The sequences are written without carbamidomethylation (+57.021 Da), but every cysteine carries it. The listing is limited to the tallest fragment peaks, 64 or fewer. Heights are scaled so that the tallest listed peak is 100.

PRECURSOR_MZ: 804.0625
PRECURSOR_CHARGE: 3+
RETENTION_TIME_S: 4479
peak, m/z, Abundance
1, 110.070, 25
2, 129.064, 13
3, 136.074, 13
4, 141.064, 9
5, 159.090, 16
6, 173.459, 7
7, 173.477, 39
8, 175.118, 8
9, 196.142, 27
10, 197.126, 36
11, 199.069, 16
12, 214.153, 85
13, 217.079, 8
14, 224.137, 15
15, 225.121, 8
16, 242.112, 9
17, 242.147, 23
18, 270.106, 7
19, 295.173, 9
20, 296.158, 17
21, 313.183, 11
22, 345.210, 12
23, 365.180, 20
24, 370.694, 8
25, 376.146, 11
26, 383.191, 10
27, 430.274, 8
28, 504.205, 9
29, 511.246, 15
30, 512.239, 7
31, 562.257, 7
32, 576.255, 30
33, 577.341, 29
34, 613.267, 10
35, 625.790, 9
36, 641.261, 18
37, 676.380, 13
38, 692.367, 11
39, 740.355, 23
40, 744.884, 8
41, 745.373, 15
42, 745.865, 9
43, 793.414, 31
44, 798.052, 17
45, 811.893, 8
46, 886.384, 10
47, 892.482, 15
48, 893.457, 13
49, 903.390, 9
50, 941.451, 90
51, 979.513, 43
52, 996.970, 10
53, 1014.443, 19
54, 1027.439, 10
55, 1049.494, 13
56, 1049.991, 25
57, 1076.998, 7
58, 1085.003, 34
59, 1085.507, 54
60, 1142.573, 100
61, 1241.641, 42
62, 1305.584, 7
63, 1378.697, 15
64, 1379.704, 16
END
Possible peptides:
* QIASEPYDQHVYSVTDFAALR (almost certain)
Formula: C108H160N28O35
Error: +2.3 ppm
Backbone bonds with an ion: 13 of 20
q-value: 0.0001
Peak identities:
1142.573: y10
941.451: y16^2
214.153: a2
1085.507: y19^2 isotope
979.513: y9
1241.641: y11
1085.003: y19^2
793.414: y7
576.255: b10-18^2
577.341: y5
110.070: imm. H
1049.991: y18^2 isotope
242.147: b2
1014.443: b9-18
641.261: internal PYDQH
296.158: b3-17
798.052: prec-18^3
1379.704: y12 isotope
199.069: internal SE-18
745.373: y13-17^2
224.137: b2-18
511.246: b5-18
1378.697: y12
892.482: y8
1049.494: y18^2
136.074: imm. Y
376.146: internal PYD
692.367: y6
313.183: b3
996.970: y17-18^2
383.191: b4-17
886.384: b8-18
504.205: internal PYDQ
625.790: b11-18^2
295.173: b3-18
217.079: internal SE
744.884: y13-18^2
175.118: y1
430.274: y4
225.121: b2-17

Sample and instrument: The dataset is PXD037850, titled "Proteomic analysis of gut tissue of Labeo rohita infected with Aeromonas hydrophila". The sample material stems from Labeo rohita. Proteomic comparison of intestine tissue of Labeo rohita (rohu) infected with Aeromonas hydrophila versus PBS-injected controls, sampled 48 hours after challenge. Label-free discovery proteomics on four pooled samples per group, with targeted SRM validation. Sample conditions: material: intestine tissue; treatment: vehicle (PBS injection); time: 48 hours post infection. Proteins were cut into peptides with trypsin. Precursors were fragmented using HCD; instrument: Orbitrap Fusion.